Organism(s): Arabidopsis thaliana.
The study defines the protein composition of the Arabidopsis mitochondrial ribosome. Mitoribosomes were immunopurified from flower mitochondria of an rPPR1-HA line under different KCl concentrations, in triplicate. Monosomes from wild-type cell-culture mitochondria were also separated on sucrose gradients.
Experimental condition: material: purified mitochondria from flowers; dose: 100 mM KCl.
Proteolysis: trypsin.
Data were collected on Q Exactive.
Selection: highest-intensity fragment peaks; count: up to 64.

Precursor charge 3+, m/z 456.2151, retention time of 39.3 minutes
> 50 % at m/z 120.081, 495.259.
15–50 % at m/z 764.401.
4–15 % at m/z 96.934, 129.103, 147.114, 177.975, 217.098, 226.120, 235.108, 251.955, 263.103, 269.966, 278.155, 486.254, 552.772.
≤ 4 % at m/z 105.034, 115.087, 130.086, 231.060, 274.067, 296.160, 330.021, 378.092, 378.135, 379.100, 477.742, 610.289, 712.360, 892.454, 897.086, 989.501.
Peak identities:
ion	m/z
y1 +K	147.114
y2 +M	278.155
y6	764.401
y7 +Q	892.454
y8 +P	989.501
y8^2+	495.259
y9^2+ +D	552.772
y10^2+ +D	610.289
b2 +FD	263.103
b3 +D	378.135
y1-18	129.103
y1-17	130.086
y8-18^2+	486.254
a2	235.108
internal PQ	226.120
internal DD	231.060
Imm-F	120.081
Candidate: FDDPQTQKEMK
Confidence in the match: near certain, 99%
Modifications: none | Molecular formula: C58H91N15O21S | Theoretical neutral mass: 1365.6235 Da | Bond coverage: 7 of 10 | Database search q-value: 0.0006 | Measured neutral mass: 1365.623 Da | Stretches of unproven order: T6-E9